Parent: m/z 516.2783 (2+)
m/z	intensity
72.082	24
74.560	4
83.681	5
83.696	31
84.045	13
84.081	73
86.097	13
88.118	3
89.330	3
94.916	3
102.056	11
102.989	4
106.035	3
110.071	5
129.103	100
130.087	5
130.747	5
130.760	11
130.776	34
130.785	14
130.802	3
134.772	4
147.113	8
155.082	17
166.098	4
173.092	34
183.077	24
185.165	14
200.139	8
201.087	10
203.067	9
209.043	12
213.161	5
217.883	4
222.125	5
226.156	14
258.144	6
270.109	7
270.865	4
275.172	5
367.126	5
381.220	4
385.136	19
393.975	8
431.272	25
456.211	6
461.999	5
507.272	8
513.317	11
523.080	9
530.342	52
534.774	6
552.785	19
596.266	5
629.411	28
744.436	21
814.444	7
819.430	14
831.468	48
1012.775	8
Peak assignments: 129.103: y1-H2O, 84.081: immonium K-NH3, 530.342: y4, 831.468: y7, 173.092: a2, 629.411: y5, 431.272: y3, 72.082: immonium V, 183.077: b2-H2O, 744.436: y6, 385.136: b4-H2O, 84.045: immonium E-H2O, 102.056: a1, 513.317: y4-NH3, 201.087: b2, 203.067: internal-SD, 147.113: y1, 507.272: precursor-H2O^2, 814.444: y7-NH3, 270.109: b3-H2O, 258.144: y2-NH3, 130.087: y1-NH3, 275.172: y2
Proposed peptides:
1. EASDVVRQK: very high
Formula: C42H74N14O16; Theoretical neutral mass: 1030.5407 Da; Precursor mass error: +1.3 ppm; Protein match: Enhancer of polycomb homolog 2 (EPC2, Q52LR7); Protein positions: 326-334; Taxon: Homo sapiens; Measured neutral mass: 1030.542 Da; Order taken from the database: E1-A2

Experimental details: The sample under study is from Homo sapiens. Protease: none. Analysis was carried out on Q Exactive HF.